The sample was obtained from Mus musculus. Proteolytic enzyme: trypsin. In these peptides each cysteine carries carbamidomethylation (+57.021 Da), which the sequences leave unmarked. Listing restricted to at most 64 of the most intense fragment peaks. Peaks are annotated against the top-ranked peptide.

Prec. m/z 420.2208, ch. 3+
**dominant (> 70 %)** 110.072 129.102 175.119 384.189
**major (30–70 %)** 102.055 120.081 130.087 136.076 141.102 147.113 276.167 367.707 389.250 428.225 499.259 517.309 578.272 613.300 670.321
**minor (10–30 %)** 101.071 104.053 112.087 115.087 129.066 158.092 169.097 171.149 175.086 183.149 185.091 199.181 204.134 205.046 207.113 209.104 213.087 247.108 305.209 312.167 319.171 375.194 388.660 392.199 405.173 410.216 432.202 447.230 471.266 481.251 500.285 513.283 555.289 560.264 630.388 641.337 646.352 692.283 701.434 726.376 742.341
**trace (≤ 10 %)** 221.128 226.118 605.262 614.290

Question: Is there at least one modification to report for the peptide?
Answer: No, nothing to report.

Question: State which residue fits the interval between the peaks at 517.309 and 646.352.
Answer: The gap equals 129.043 and corresponds to glutamate (E), which has a residue mass of 129.043.

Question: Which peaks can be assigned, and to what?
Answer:
mz,ion
175.119,y1
276.167,y2
389.250,y3
517.309,y4
646.352,y5
428.225,b4
499.259,b5
613.300,b6
742.341,b7
158.092,y1-NH3
500.285,y4-NH3
410.216,b4-H2O
481.251,b5-H2O
102.055,a1
471.266,a5
101.071,Q immonium
112.087,R-NH3 immonium

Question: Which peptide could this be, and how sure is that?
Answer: {"ERAAANEQLTR": 0.99}